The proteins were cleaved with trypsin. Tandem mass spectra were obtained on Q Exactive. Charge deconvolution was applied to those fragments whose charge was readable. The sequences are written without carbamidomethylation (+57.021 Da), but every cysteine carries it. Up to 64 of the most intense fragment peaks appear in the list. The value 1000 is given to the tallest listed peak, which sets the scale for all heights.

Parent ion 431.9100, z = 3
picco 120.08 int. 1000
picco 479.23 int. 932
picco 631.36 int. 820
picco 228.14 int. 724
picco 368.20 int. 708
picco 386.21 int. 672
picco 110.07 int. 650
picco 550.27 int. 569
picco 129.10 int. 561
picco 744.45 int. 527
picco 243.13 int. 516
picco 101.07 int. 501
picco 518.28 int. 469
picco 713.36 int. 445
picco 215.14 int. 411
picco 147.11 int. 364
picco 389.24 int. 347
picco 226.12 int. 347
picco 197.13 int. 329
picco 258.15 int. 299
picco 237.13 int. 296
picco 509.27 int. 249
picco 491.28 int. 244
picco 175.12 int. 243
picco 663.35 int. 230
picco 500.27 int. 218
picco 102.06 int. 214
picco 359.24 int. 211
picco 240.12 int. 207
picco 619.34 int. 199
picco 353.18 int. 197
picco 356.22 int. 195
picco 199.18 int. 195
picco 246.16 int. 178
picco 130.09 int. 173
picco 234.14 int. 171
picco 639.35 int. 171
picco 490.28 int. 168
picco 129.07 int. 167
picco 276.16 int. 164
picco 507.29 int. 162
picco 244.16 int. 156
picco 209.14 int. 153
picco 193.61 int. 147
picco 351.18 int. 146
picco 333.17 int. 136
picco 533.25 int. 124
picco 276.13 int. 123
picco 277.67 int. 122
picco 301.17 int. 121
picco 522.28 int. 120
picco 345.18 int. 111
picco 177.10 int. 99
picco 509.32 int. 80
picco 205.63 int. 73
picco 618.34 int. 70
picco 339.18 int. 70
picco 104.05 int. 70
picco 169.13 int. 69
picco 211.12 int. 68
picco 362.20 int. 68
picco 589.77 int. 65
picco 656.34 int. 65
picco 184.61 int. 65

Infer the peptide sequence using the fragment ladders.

With a charge of 3+, the precursor at m/z 431.9100 amounts to 1292.708 Da as a neutral molecule.

y series from the C-terminal end, starting value H2O + H+ (19.018):
y1 147.11: +128.09 = K
y2 276.16: +129.05 = E
y3 389.24: +113.08 = L/I
y4 518.28: +129.04 = E
y5 631.36: +113.08 = L/I
y6 744.45: +113.09 = L/I
Remainder from the last y ion to MH+: 549.27 = a gap that this step does not resolve

We read the b series from the N-terminus, starting from a proton (1.007):
b2 237.13: +236.12 = a gap that could be H + V
b3 351.18: +114.05 = N
b4 479.23: +128.05 = Q
b5 550.27: +71.04 = A
b6 663.35: +113.08 = L/I

Reading, N- to C-terminus: <236.12>NQALLELEK (unresolved stretches are given as masses). Each L may be isoleucine.

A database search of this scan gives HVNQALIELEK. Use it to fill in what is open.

Gap 236.12 -> HV (236.127)
Peptide mass: 1292.709 Da (calculated).

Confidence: 0.99
Marked peaks: 101.07: immonium Q, 102.06: immonium E, 110.07: immonium H, 129.10: y1-H2O, 130.09: y1-NH3, 147.11: y1, 209.14: a2, 237.13: b2, 240.12: b4 2+, 258.15: y2-H2O, 276.16: y2, 333.17: b3-H2O, 351.18: b3, 356.22: internal LIE, 389.24: y3, 479.23: b4, 500.27: y4-H2O, 518.28: y4, 522.28: a5, 533.25: b5-NH3, 550.27: b5, 631.36: y5, 663.35: b6, 744.45: y6